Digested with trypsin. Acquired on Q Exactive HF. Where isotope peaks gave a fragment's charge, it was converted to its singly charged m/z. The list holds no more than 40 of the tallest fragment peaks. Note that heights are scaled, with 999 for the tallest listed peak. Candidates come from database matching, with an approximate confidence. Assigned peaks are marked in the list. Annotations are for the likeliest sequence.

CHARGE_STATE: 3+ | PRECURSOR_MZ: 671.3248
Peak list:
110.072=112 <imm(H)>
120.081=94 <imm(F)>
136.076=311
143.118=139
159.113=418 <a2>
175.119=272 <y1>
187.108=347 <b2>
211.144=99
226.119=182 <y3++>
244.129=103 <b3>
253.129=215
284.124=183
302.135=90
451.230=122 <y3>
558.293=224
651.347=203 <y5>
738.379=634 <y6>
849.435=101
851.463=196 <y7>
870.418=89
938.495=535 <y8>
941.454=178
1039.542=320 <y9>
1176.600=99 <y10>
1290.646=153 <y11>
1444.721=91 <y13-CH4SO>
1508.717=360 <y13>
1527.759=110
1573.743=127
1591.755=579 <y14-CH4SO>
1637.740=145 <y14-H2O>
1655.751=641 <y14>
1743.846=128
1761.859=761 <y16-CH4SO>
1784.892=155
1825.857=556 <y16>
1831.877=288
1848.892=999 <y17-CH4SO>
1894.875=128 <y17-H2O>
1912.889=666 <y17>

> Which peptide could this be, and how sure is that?
VSGLM[+15.9949]M[+15.9949]ANHTSISSLFER 99%

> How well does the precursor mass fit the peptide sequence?
Expected m/z 671.3240; deviation +1.1 ppm.